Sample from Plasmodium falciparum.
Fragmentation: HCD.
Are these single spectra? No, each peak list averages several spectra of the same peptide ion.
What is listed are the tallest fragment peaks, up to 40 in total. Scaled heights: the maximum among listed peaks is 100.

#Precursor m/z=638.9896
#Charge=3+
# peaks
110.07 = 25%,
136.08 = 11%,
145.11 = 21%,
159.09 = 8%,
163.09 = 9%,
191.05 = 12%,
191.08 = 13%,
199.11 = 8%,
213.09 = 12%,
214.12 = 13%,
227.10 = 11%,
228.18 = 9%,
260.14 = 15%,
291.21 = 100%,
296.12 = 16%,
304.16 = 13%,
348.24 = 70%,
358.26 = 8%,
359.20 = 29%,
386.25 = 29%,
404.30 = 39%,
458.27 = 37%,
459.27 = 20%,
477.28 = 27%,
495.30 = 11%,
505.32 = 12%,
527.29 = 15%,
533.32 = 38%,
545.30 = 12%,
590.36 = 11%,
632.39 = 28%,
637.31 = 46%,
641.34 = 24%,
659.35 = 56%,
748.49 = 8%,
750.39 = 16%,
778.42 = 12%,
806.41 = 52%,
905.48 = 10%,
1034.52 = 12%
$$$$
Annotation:
* 145.11 = tag ion
* 260.14 = b1
* 291.21 = y1
* 348.24 = y2
* 359.20 = b2
* 458.27 = b3
* 459.27 = y3-H2O
* 477.28 = y3
* 527.29 = b4-H2O
* 545.30 = b4
* 637.31 = y4
* 641.34 = b5-H2O
* 659.35 = b5
* 750.39 = y5
* 778.42 = a6
* 806.41 = b6
* 905.48 = b7
* 1034.52 = b8
Candidate: [+144.1021]-DVVSNFVEMLC[+57.0215]EGK[+144.1021]
Posterior probability: 0.99
Not ruled out: nothing close
Modifications: an iTRAQ 4-plex tag on the N-terminus, carbamidomethylation on C11 and an iTRAQ 4-plex tag on K14
Monoisotopic mass: 1913.9471 Da
Residues whose order the peaks leave open: none